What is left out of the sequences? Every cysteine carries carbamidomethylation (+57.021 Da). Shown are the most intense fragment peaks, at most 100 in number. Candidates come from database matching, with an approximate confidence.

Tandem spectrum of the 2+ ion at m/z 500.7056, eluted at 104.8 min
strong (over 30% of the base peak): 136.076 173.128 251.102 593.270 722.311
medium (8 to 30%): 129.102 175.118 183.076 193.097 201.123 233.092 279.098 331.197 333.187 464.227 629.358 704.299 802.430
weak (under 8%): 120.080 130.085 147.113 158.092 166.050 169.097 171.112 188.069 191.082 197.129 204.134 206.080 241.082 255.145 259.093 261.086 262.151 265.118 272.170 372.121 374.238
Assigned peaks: y1 +R (175.118) | y2 +S (262.151) | y3 +A (333.187) | y4 +M (464.227) | y5 +E (593.270) | y6 +E (722.311) | b2 +DY (279.098) | y1-NH3 (158.092) | y6-H2O (704.299) | b2-H2O (261.086) | a2 (251.102) | int EE-H2O (241.082) | int EE (259.093) | Imm-Y (136.076)
Best match: DYEEMASR
ID confidence: 0.99
Modified residues: none | Calculated mass: 999.3968 Da | Error: -0.1 ppm | Explained intensity: 65% | Cleavages seen: 6 of 7 | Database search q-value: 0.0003 | Taxon: Homo sapiens | Precursor neutral mass: 999.397 Da

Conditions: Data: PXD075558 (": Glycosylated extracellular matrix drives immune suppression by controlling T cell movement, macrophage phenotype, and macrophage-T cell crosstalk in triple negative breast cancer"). The material is from Homo sapiens. ECM-focused proteomics of decellularized human triple-negative breast cancer tissue, including matched adjacent tissue. The digest was prepared with trypsin. The instrument was Q Exactive.